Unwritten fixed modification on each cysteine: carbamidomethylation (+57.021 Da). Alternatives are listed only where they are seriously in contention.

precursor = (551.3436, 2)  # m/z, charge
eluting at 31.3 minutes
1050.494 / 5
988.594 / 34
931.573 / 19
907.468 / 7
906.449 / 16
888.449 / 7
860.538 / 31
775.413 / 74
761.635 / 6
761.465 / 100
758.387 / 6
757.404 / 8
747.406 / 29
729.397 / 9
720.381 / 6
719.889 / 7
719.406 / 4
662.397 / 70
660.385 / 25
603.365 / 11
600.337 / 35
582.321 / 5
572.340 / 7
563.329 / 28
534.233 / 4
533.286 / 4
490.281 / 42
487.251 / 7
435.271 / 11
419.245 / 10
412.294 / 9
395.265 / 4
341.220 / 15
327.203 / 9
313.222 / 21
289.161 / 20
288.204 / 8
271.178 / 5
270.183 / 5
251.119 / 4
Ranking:
#1 LGAVVVQFLR | secure
Molecular formula: C52H88N14O12 | Matched intensity: 49% | Source protein: Hydrolase, alpha/beta fold family (MXAN_7435, Q1CVN3) | Protein positions: 253-262 | Protein's organism: Myxococcus xanthus | Precursor neutral mass: 1100.673 Da | Order not shown by the fragments: L9-R10
Assigned peaks: 270.183 = int(AVV), 271.178 = y2-NH3, 288.204 = y2, 313.222 = a4, 327.203 = int(VVQ), 341.220 = b4, 435.271 = y3, 563.329 = y4, 662.397 = y5, 761.465 = y6, 860.538 = y7, 931.573 = y8, 988.594 = y9

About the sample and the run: The biological source of the sample is Myxococcus xanthus. Conditions of this sample: material: cells; treatment: biotin 100 µM and cephalexin 35 µg/ml; time: 4 h; medium: 1% CTT liquid medium; extract: streptavidin enrichment of biotinylated proteins, on-bead tryptic digest. The protein sample was treated with trypsin for digestion. Fragmentation: HCD; instrument: Orbitrap Exploris 480.